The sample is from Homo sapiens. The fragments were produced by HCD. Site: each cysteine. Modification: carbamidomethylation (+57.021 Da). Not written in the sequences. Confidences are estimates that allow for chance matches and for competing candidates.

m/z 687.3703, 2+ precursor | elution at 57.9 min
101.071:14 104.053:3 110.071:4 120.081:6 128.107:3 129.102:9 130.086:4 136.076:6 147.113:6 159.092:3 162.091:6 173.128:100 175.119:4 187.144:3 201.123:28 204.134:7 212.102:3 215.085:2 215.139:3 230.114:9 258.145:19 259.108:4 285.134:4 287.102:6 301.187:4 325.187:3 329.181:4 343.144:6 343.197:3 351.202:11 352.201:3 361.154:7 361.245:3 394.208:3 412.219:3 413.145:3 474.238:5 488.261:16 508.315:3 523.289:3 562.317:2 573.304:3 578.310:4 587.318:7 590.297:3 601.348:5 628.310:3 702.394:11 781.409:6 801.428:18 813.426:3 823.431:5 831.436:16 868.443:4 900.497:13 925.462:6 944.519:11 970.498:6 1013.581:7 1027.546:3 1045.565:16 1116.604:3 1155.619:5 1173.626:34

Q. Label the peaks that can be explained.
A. 173.13 [a2] | 1173.63 [y11] | 201.12 [b2] | 258.15 [b3] | 488.26 [y4] | 1045.57 [y9] | 831.44 [y7] | 944.52 [y8] | 702.39 [y6] | 351.20 [y3] | 129.10 [y1-H2O] | 230.11 [int GAT] | 204.13 [y2] | 587.32 [y11 2+] | 147.11 [y1] | 120.08 [F immonium] | 1155.62 [y11-H2O] | 601.35 [y5] | 110.07 [H immonium] | 329.18 [b4] | 301.19 [a4] | 285.13 [int HF] | 130.09 [y1-NH3] | 578.31 [y11-H2O 2+] | 813.43 [y7-H2O] | 212.10 [int GAT-H2O] | 343.20 [int GATL] | 352.20 [int TLH] | 187.14 [int TL-CO] | 1116.60 [y10] | 523.29 [y9 2+] | 412.22 [b5-H2O] | 215.14 [int TL]

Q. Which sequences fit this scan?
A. TVGATLETLHFGK - 0.90